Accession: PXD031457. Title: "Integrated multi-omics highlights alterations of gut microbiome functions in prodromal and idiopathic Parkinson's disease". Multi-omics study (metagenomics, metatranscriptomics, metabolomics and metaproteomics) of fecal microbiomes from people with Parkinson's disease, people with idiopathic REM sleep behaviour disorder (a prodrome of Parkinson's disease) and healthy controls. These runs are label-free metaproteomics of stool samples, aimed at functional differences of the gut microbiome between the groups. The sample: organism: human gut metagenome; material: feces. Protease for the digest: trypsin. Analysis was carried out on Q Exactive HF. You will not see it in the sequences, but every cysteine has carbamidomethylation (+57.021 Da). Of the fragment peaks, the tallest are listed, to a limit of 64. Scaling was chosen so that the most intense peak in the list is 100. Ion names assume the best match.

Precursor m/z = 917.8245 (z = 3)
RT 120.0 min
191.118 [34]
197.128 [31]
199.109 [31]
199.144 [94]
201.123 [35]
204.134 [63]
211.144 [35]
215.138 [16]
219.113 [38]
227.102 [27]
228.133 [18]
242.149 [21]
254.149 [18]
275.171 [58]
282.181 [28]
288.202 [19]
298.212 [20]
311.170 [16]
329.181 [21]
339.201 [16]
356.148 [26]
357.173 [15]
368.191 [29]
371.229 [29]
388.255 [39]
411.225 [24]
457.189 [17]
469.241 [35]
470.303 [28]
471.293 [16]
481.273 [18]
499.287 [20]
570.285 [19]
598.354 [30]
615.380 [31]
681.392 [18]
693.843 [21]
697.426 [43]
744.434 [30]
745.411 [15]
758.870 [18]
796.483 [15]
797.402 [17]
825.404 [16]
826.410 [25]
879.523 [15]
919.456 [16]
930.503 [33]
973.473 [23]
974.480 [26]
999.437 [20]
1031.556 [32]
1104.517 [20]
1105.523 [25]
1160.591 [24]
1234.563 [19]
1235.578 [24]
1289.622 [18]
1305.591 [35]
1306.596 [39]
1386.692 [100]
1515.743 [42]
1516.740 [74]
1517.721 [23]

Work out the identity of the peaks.
204.134 → y2 +GK
275.171 → y3 +A
388.255 → y4 +L
615.380 → y6 +NL
744.434 → y7 +E
930.503 → y8 +W
1031.556 → y9 +T
1160.591 → y10 +E
1289.622 → y11 +E
1386.692 → y12 +P
693.843 → y12++
199.144 → b2 +VV
298.212 → b3 +V
697.426 → b8
796.483 → b9 +V
371.229 → y4-NH3
598.354 → y6-NH3
919.456 → y17-NH3++
879.523 → b10-H2O
228.133 → internal GLG
242.149 → internal LGA
254.149 → internal PVG
329.181 → internal TGLG
357.173 → internal ENL
368.191 → internal PVGN
457.189 → internal TPEE
469.241 → internal PVGNT

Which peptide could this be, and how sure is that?
* VVVTGLGAVTPVGNTPEETWENLLAGK [firm]

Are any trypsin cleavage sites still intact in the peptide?
Missed cleavages: none.

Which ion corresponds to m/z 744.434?
The peak at m/z 744.434 comes from y7, that is, the last 7 residues (ENLLAGK), charge 1+.

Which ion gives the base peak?
m/z 1386.692 is labelled y12, which refers to the last 12 residues (PEETWENLLAGK), charge 1+.